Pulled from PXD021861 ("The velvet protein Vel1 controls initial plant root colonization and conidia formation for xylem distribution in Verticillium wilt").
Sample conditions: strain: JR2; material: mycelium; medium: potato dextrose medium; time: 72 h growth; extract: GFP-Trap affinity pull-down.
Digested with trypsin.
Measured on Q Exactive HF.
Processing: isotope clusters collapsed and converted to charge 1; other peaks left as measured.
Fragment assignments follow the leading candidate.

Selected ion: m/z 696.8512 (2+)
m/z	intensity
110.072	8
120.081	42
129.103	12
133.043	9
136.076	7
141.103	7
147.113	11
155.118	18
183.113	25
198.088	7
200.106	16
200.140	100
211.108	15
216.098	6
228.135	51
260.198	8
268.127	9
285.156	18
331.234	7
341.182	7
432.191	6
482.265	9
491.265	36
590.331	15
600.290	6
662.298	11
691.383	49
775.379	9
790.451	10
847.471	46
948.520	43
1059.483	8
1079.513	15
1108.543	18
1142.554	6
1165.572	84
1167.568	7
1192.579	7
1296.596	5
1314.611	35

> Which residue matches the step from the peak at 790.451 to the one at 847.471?
A gap of 57.020 fits glycine (G), residue mass 57.021.

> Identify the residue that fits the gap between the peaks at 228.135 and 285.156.
The two peaks differ by 57.021; this matches glycine (G), residue mass 57.021.

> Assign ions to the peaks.
147.113 = y1 +K | 260.198 = y2 +I | 331.234 = y3 +A | 491.265 = y4 +C[+57.0215] | 590.331 = y5 +V | 691.383 = y6 +T | 790.451 = y7 +V | 847.471 = y8 +G | 948.520 = y9 +T | 1108.543 = y10 +C[+57.0215] | 1165.572 = y11 +G | 228.135 = b2 +NL | 285.156 = b3 +G | 129.103 = y1-H2O | 211.108 = b2-NH3 | 268.127 = b3-NH3 | 200.140 = a2 | 432.191 = LGC[+57.0215]T internal | 133.043 = imm(C(cam))

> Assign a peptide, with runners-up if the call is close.
NLGC[+57.0215]TGVTVC[+57.0215]AIK (99%)

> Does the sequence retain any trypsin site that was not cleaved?
No missed cleavages.